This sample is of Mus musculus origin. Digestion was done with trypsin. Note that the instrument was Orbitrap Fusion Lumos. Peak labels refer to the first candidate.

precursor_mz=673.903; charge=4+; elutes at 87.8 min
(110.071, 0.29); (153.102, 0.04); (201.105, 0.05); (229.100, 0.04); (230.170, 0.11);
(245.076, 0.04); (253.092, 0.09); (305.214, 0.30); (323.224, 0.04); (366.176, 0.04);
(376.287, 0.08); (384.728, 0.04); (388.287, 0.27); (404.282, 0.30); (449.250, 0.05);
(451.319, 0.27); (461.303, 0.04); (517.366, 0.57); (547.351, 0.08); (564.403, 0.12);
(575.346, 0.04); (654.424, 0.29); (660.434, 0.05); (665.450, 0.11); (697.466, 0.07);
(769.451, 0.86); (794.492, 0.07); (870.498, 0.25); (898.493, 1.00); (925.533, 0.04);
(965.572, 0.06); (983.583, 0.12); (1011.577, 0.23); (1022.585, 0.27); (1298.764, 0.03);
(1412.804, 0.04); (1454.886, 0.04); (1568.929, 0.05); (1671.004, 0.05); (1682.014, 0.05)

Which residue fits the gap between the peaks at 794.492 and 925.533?
The residue matching the gap of 131.041 is methionine (M), residue mass 131.040.

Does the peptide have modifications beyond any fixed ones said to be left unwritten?
Yes. Modification entry: a TMTpro tag on the N-terminus, a TMTpro tag on K9 and a TMTpro tag on K15.

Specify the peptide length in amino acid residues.
Length: 15 residues.

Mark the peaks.
451.32 (y1 +K(+304.21)), 564.40 (y2 +L), 665.45 (y3 +T), 794.49 (y4 +E), 925.53 (y5 +M), 1022.59 (y6 +P), 1454.89 (y7 +K(+304.21)), 1568.93 (y8 +N), 1682.01 (y9 +L), 404.28 (b1 +(+304.21)-V), 517.37 (b2 +L), 654.42 (b3 +H), 769.45 (b4 +D), 898.49 (b5 +E), 1011.58 (b6 +I), 1671.00 (b9 +LNK(+304.21)), 376.29 (a1), 870.50 (a5), 983.58 (a6), 201.11 (internal PM-CO), 229.10 (internal PM), 245.08 (internal DE), 253.09 (internal HD), 366.18 (internal LHD), 547.35 (internal NK(+304.21)), 660.43 (internal LNK(+304.21)), 110.07 (imm. H), 305.21 (intact tag)

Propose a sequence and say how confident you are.
- (+304.21)-VLHDEILNK(+304.21)PMETLK(+304.21): very strong

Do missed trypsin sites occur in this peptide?
No missed cleavages.